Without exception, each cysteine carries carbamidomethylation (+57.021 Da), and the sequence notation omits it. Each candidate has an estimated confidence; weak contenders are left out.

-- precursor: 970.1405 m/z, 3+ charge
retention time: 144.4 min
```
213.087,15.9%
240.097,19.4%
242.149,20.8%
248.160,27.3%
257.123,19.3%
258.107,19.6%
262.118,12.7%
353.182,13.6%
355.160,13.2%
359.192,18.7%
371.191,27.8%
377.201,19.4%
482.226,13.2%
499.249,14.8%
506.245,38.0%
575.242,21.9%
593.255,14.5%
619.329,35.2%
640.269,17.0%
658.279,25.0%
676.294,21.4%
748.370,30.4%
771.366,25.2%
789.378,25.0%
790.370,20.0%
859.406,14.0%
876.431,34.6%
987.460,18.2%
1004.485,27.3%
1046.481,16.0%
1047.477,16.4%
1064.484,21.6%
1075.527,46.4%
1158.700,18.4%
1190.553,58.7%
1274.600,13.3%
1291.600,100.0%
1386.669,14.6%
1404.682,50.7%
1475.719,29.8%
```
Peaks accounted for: 1291.600 is y11, 1190.553 is y10, 1404.682 is y12, 1075.527 is y9, 506.245 is y4, 619.329 is y5, 876.431 is y7, 748.370 is y6, 1475.719 is y13, 371.191 is internal IQE, 248.160 is y2, 1004.485 is y8, 789.378 is b7-H2O, 575.242 is b5-H2O, 1064.484 is b9, 676.294 is b6-H2O, 242.149 is internal IQ, 258.107 is internal QE, 240.097 is internal QE-H2O, 377.201 is y3, 257.123 is internal QQ, 359.192 is y3-H2O, 987.460 is y8-NH3, 1047.477 is b9-H2O isotope, 1046.481 is b9-H2O, 213.087 is b2-H2O, 499.249 is internal QELQ, 1386.669 is y12-H2O, 593.255 is b5, 859.406 is y7-NH3, 353.182 is internal IQE-H2O, 262.118 is internal FN
First choice: ETFNTTIQELQQALTDAQQELEETK (0.99)
Monoisotopic mass: 2907.3985 Da | Mass error: +0.4 ppm | Matched intensity: 86% | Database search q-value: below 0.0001 | Protein: Chromosome partition protein Smc (B9G79_17490, A0A1Z3NCN8) | Location: 160-184 | Measured neutral mass: 2907.400 Da

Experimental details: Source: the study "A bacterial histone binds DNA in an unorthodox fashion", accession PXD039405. Proteolysis: trypsin. Fragmentation was done with HCD.